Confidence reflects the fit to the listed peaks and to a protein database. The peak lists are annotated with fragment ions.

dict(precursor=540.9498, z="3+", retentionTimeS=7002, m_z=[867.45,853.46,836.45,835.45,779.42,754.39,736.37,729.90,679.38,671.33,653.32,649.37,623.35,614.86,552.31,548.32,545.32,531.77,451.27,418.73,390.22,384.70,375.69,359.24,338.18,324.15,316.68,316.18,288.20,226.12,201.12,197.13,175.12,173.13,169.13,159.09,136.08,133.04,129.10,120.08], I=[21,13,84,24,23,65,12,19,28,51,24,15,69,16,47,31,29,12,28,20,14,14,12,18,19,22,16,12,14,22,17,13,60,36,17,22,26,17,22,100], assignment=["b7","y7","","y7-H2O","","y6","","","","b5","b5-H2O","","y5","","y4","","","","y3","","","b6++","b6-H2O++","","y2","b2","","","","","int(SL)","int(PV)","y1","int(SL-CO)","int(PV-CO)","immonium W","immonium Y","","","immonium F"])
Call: WHFSLPVMATLYR
Posterior probability: 99%
Modifications: none; Precursor mass error: -0.4 ppm; Explained intensity: 62%; Cleavages seen: 9 of 12; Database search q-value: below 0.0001; From protein: MPN domain-containing protein (NEMVEDRAFT_v1g185061, A7S335); Protein positions: 167-179; Organism: Nematostella vectensis; Measured neutral mass: 1619.828 Da

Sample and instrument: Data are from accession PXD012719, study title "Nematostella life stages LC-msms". The sample was obtained from Nematostella vectensis. The enzyme used for digestion was trypsin. Precursors were fragmented using HCD; instrument: Q Exactive.